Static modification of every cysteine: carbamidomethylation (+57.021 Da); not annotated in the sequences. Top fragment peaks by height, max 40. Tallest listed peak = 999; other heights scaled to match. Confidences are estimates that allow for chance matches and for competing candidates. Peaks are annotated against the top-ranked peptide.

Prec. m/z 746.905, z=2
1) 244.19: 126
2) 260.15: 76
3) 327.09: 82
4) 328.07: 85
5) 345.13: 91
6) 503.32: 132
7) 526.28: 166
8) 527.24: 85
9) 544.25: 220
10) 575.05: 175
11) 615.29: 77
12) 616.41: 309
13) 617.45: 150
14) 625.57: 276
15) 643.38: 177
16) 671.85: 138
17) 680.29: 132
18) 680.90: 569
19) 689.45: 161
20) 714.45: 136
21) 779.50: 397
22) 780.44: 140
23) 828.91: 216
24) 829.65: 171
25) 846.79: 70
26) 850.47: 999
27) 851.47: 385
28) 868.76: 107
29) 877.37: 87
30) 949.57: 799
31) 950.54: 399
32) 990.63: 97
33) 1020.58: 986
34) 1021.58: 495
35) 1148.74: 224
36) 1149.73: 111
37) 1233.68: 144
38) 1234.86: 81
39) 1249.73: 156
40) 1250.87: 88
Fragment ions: 850.47 = y7, 1020.58 = y9, 949.57 = y8, 1021.58 = y9 13C, 950.54 = y8 13C, 779.50 = y6, 851.47 = y7 13C, 616.41 = y5, 625.57 = y11++, 1148.74 = y10, 544.25 = b5, 643.38 = b6, 575.05 = y10++, 526.28 = b5-H2O, 689.45 = y12++, 1249.73 = y11, 617.45 = y5 13C, 1233.68 = b11, 780.44 = y6 13C, 714.45 = b7, 503.32 = y4, 244.19 = b2, 1149.73 = y10 13C, 990.63 = b9, 345.13 = b3, 1250.87 = y11 13C, 877.37 = b8, 328.07 = b3-NH3, 327.09 = b3-H2O, 1234.86 = b11 13C, 615.29 = a6, 260.15 = y2
Proposed sequence: DQTKAVAYLNEIK - 0.99
Molecular formula: C66H109N17O22
Intensity explained: 84%
Taxon: Schizosaccharomyces pombe
Residues the ladder does not order: N10-E11, I12-K13

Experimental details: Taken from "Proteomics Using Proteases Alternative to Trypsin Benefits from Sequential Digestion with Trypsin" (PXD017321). Taxonomy: Schizosaccharomyces pombe OY26. Conditions of this sample: strain: oy26; material: whole cell lysate; extract: in-gel digest with AspN. Digestion was done with Asp-N. MS2 spectra: CID, acquired on LTQ Orbitrap Elite. The fragment scans are low resolution (about ±0.5 m/z).